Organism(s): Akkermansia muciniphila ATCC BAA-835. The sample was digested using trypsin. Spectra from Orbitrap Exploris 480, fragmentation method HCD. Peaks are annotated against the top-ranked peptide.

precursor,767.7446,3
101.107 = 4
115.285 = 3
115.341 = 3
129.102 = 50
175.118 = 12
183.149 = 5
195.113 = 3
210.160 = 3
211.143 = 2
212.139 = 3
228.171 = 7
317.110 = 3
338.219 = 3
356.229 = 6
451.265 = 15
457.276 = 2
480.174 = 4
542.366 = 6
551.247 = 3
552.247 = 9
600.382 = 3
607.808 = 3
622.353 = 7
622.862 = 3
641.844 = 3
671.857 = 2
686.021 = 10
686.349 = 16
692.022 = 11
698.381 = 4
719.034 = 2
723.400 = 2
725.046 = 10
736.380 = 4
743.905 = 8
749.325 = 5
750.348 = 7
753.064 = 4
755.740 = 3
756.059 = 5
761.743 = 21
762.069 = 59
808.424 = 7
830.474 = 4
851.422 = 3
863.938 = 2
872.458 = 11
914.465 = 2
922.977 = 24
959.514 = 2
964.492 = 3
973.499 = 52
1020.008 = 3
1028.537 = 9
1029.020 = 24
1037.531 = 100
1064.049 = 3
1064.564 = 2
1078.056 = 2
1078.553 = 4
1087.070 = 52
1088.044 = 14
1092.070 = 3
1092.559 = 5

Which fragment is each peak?
ion	m/z
y1	175.118
y5	600.382
y7	830.474
y8	959.514
y10^2	622.353
y12^2	743.905
y13^2	808.424
y14^2	872.458
y15^2	922.977
y16^2	973.499
y17^2	1037.531
y17^3	692.022
y18^2	1087.070
y18^3	725.046
b2	228.171
b3	356.229
b4	457.276
b10^2	607.808
b11^2	671.857
b12^2	736.380
b14^2	851.422
b17^2	1028.537
b18^2	1064.049
y14-NH3^2	863.938
y15-NH3^2	914.465
y16-H2O^2	964.492
y17-NH3^2	1029.020
y18-H2O^2	1078.056
y18-NH3^2	1078.553
b2-H2O	210.160
b2-NH3	211.143
b3-H2O	338.219
a1	101.107
precursor-H2O^3	761.743
precursor-NH3^3	762.069

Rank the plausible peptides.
{"KVQTTQENERKETELQIAR": 0.99}